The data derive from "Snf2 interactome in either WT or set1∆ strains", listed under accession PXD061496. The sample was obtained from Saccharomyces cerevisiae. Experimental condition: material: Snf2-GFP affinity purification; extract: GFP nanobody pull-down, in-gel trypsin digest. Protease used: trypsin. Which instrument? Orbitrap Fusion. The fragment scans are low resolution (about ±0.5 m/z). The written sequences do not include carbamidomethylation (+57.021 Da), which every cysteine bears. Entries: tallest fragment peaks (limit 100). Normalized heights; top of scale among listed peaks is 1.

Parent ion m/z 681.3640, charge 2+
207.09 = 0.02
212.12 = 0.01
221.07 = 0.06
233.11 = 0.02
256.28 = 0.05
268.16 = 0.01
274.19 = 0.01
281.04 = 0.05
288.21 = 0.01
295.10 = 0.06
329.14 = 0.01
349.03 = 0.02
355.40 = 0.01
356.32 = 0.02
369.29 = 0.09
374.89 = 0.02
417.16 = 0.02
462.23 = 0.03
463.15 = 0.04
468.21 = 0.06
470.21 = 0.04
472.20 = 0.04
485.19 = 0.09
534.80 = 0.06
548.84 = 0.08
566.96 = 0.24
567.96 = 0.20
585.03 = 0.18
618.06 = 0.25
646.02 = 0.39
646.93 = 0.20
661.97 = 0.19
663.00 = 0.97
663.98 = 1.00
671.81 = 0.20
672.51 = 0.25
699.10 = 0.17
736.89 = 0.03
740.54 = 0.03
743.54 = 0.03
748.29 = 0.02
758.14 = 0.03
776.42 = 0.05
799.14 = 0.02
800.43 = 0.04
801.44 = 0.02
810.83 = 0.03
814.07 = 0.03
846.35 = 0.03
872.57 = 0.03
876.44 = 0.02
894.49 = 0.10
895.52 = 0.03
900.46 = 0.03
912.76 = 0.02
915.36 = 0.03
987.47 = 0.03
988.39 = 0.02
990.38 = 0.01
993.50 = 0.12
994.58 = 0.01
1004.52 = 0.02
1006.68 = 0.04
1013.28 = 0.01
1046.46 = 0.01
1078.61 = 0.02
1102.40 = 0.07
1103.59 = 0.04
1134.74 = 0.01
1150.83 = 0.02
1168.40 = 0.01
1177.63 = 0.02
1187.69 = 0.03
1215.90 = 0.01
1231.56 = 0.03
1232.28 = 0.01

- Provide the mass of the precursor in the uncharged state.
  Computed: 1360.713 Da. Method: (m/z − 1.00728) × 2.

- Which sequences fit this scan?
  AIAIVSNACSSIR
Assignment confidence: 0.99
Close rivals: none

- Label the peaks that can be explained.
  b3 (256.28), y2 (288.21), b4 (369.29), y4 (462.23), b5 (468.21), y12 2+ (646.02), parent-H2O 2+ (672.51), b8 (740.54), a9 (872.57), y8 (894.49), y8 isotope (895.52), b9 (900.46), b10 (987.47), b10 isotope (988.39), y9 (993.50), y9 isotope (994.58), b12 (1187.69)

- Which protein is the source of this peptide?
  Ubiquitin fusion degradation protein 4 (UFD4, P33202), residues 322 to 334.

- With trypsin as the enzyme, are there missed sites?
  Zero.

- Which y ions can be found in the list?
  y2, y4, y8, y9 and y12.